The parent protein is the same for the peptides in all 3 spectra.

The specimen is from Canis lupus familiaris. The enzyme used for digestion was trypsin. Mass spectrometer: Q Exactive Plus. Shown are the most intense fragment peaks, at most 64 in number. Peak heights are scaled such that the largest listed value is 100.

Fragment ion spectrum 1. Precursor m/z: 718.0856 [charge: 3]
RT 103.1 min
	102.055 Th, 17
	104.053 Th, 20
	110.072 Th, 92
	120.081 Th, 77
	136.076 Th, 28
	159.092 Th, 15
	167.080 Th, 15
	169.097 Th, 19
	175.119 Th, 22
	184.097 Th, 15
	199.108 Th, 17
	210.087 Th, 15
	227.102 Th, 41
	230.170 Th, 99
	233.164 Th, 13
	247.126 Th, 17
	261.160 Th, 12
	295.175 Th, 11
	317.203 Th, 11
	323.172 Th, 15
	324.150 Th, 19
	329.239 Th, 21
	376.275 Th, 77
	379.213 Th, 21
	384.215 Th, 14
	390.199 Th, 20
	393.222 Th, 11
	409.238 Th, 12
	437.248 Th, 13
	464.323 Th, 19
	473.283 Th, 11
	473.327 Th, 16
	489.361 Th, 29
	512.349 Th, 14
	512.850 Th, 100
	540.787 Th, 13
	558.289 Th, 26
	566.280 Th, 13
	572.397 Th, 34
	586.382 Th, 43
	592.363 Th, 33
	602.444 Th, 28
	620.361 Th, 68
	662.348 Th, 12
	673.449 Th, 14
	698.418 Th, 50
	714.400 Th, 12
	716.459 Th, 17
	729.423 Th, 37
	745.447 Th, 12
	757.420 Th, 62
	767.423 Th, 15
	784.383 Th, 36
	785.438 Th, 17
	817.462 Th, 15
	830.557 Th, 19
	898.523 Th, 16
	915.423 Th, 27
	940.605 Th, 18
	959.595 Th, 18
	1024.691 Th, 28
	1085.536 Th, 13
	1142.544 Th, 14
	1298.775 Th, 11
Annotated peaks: 376.275 y1; 489.361 y2; 602.444 y3; 830.557 y5; 959.595 y6; 1298.775 y9; 698.418 y10²⁺; 329.239 b1; 620.361 b4; 757.420 b5; 379.213 b5²⁺; 540.787 b8²⁺; 592.363 y8-H2O²⁺; 729.423 a5; 566.280 PPEIE internal; 102.055 E immonium; 110.072 H immonium; 120.081 F immonium; 230.170 intact tag
Suggested sequence: [TMT6plex]-VSGFHPPEIEIDLLK[TMT6plex] (0.99)

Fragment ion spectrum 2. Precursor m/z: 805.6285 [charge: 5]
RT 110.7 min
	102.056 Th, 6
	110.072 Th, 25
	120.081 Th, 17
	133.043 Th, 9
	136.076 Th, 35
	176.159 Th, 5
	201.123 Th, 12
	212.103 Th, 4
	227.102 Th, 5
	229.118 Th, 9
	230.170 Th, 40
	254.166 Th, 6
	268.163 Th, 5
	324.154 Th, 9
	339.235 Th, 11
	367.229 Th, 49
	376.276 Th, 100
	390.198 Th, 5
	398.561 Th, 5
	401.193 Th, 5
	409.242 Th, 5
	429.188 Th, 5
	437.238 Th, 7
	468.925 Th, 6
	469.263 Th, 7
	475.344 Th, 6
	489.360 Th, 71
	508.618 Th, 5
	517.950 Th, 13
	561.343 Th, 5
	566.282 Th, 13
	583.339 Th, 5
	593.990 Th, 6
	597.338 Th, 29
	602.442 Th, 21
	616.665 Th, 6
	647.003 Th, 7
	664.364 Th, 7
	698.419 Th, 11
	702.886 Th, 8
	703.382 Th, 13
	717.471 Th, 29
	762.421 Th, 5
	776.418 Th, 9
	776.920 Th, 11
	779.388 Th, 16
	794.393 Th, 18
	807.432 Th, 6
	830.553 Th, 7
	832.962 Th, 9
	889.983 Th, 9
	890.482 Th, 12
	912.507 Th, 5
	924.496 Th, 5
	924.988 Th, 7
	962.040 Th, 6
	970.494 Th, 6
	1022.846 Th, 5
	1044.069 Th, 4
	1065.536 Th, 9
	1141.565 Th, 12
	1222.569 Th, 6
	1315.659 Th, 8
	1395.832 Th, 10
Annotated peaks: 376.276 y1; 489.360 y2; 602.442 y3; 717.471 y4; 830.553 y5; 1395.832 y10; 698.419 y10²⁺; 912.507 y14²⁺; 962.040 y15²⁺; 367.229 b1; 268.163 b3²⁺; 664.364 b4; 779.388 b5; 390.198 b5²⁺; 597.338 b7²⁺; 398.561 b7³⁺; 702.886 b9²⁺; 468.925 b9³⁺; 776.418 b10²⁺; 517.950 b10³⁺; 832.962 b11²⁺; 889.983 b12²⁺; 647.003 b13³⁺; 1065.536 b24³⁺; 1141.565 b26³⁺; 339.235 a1; 201.123 ID-CO internal; 212.103 PN internal; 227.102 PE internal; 229.118 ID internal; 324.154 PPE internal; 429.188 SGFH internal; 437.238 PPEI internal; 566.282 PPEIE internal; 102.056 E immonium; 110.072 H immonium; 120.081 F immonium; 133.043 C(cam) immonium; 136.076 Y immonium; 230.170 intact tag; 469.263 b9³⁺ M+1; 703.382 b9²⁺ M+1; 776.920 b10²⁺ M+1; 890.482 b12²⁺ M+1
Suggested sequence: [TMT6plex]-HPAEN[Deamidated]GK[TMT6plex]PNFLNC[Carbamidomethyl]YVSGFHPPEIEIDLLK[TMT6plex] (0.98)

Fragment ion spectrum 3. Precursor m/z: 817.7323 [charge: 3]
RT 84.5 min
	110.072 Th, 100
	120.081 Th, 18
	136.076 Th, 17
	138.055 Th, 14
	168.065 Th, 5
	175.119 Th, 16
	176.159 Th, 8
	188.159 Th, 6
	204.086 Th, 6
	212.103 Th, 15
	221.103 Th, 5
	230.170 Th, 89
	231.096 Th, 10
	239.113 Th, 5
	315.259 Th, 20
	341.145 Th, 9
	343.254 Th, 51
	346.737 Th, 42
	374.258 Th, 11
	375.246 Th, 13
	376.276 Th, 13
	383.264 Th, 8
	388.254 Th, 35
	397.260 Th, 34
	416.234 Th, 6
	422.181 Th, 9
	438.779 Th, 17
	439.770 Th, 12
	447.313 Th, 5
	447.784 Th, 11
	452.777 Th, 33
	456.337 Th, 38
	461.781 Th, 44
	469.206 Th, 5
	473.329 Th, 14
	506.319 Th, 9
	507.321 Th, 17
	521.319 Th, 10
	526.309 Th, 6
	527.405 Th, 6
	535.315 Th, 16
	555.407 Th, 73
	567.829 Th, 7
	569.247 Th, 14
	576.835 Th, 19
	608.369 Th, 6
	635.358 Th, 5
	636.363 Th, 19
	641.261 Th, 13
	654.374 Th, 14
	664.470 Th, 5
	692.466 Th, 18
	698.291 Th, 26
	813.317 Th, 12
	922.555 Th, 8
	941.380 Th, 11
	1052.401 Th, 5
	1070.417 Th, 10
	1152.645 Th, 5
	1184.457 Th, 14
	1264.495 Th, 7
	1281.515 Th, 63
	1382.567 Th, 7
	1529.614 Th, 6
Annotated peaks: 175.119 y1; 422.181 y3; 569.247 y4; 698.291 y5; 813.317 y6; 941.380 y7; 1070.417 y8; 1184.457 y9; 1281.515 y10; 641.261 y10²⁺; 1382.567 y11; 343.254 b1; 456.337 b2; 555.407 b3; 692.466 b4; 346.737 b4²⁺; 397.260 b5²⁺; 922.555 b6; 461.781 b6²⁺; 535.315 b7²⁺; 1052.401 y8-H2O; 1264.495 y10-NH3; 388.254 b5-H2O²⁺; 452.777 b6-H2O²⁺; 526.309 b7-H2O²⁺; 576.835 b8-H2O²⁺; 315.259 a1; 527.405 a3; 664.470 a4; 212.103 PN internal; 221.103 HT-H2O internal; 231.096 TE internal; 239.113 HT internal; 341.145 PNE internal; 469.206 PNEQ internal; 110.072 H immonium; 120.081 F immonium; 230.170 intact tag
Suggested sequence: [TMT6plex]-LLVHTEFTPNEQDEFSC[Carbamidomethyl]R (0.99)

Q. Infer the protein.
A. Beta-2-microglobulin (B2M, A0A8C0TD81).

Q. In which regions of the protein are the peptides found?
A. HPAENGKPNFLNCYVSGFHPPEIEIDLLK (40-68), VSGFHPPEIEIDLLK (54-68), LLVHTEFTPNEQDEFSCR (90-107).

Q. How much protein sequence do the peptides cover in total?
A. 36% of the protein: 47 of 130 residues.